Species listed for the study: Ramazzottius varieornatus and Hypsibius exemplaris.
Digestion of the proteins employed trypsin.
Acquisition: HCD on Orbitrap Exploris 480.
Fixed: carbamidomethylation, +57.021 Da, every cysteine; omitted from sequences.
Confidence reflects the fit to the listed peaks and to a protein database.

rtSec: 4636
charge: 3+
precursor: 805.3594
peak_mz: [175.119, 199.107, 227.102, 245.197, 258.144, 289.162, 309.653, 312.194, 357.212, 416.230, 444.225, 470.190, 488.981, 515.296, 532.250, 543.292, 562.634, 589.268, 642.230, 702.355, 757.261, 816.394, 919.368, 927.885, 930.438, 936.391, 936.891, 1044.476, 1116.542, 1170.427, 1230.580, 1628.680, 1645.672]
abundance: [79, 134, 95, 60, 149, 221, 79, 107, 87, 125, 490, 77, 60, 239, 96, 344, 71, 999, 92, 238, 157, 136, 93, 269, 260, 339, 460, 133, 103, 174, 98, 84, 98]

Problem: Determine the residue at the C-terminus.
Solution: Arginine (R).

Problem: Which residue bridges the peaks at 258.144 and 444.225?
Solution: With a residue mass of 186.079, tryptophan (W) matches the gap of 186.081.

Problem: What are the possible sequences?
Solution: SGLWVPEGGEGDDANNNIGNENR, probability 99%

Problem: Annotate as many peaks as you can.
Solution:
175.119: y1
199.107: PE-CO internal
227.102: PE internal
258.144: b3
289.162: y2
416.230: a4
444.225: b4
470.190: PEGGE internal
515.296: a5
532.250: y4
543.292: b5
589.268: y5
702.355: y6
816.394: y7
927.885: y18-NH3 2+
930.438: y8
936.391: y18 2+
936.891: y18 2+ iso1
1044.476: y9
1645.672: y16